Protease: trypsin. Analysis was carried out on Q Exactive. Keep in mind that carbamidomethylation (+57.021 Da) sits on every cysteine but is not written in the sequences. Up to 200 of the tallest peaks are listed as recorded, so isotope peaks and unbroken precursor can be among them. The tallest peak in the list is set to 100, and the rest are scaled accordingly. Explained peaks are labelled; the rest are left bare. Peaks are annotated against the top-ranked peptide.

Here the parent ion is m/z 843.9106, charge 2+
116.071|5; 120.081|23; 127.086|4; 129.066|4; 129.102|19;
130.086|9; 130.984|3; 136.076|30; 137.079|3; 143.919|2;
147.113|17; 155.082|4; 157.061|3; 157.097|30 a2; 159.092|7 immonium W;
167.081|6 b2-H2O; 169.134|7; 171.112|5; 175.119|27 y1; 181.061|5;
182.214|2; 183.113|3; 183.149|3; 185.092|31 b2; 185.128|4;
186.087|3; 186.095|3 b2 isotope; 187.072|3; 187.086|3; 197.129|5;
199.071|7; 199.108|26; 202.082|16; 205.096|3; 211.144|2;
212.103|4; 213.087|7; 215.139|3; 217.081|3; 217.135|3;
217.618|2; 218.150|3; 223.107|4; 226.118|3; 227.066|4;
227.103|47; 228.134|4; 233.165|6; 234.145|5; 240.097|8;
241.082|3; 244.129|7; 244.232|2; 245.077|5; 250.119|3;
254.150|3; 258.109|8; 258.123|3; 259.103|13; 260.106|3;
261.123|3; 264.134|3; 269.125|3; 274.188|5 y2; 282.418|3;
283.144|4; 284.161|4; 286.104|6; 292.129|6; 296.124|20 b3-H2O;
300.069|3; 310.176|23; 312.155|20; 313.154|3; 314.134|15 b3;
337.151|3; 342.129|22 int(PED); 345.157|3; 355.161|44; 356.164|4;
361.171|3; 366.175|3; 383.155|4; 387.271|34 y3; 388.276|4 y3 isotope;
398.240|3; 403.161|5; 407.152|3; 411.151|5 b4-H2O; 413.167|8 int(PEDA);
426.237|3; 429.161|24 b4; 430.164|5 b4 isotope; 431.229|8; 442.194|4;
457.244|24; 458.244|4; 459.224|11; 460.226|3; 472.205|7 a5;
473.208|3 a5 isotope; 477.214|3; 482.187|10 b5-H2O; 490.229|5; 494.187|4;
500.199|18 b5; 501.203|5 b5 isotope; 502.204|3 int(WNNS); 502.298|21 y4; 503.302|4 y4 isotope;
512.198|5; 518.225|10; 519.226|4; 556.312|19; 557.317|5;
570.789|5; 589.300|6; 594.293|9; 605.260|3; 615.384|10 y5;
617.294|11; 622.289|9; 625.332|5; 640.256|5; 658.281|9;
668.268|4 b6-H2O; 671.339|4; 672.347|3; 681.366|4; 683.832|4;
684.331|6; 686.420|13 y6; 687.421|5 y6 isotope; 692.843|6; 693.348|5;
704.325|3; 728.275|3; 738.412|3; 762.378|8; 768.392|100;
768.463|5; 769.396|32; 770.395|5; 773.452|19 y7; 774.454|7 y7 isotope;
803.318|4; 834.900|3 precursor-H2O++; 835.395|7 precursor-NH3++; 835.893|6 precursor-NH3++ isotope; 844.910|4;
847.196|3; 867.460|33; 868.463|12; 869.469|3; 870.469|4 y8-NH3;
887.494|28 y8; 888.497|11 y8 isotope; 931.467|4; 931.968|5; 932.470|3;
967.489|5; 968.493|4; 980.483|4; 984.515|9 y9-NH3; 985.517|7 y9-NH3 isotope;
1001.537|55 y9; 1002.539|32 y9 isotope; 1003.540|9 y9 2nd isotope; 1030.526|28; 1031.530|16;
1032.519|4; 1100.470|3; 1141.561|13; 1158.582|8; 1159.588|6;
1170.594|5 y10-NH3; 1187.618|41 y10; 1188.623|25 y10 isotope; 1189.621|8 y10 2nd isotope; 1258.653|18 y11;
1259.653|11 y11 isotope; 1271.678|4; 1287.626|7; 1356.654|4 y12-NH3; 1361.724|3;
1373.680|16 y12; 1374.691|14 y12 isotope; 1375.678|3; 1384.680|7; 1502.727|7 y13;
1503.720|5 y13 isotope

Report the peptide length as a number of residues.
The peptide has 15 residues.

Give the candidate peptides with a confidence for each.
SPEDAWNNSAIDLVR (0.99)